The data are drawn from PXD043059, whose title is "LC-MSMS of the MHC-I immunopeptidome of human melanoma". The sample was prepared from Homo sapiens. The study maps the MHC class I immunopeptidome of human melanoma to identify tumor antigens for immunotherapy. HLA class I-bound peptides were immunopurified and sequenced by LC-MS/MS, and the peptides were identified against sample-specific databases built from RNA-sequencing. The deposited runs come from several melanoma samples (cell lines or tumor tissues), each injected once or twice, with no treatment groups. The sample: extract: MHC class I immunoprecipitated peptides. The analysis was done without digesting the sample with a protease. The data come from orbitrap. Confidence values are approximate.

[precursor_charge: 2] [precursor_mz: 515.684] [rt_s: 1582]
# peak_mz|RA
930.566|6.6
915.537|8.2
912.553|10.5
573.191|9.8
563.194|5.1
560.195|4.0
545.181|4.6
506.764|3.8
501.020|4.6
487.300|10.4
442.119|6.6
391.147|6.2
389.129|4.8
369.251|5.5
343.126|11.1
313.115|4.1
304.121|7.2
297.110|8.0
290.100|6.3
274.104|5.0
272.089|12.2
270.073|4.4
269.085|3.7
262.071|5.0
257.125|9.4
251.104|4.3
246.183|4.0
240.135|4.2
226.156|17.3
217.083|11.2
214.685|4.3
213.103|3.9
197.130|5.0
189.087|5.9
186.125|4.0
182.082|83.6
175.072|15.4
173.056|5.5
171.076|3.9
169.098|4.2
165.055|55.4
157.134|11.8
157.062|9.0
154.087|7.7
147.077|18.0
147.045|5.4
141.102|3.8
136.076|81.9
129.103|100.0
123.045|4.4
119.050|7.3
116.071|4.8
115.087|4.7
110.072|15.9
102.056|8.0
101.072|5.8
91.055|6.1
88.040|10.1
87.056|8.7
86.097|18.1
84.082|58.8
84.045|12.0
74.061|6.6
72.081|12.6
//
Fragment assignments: 74.06 is immonium T, 87.06 is immonium N, 88.04 is immonium D, 136.08 is immonium Y, 147.08 is a2, 157.06 is b2-H2O, 175.07 is b2, 182.08 is y1, 272.09 is b3-H2O, 274.10 is internal DTG, 290.10 is b3, 297.11 is y2, 389.13 is internal DTGD, 391.15 is b4, 545.18 is b6-H2O, 563.19 is b6
Call: SSDTGDNGDY, probability 99%
Formula: C39H55N11O22 | Explained intensity: 35% | Backbone bonds with an ion: 6 of 9 | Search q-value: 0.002 | Protein match: Insulin receptor substrate 2 (IRS2, Q9Y4H2) | Protein positions: 1063-1072 | Measured neutral mass: 1029.353 Da | Residues the ladder does not order: G5-D6, N7-G8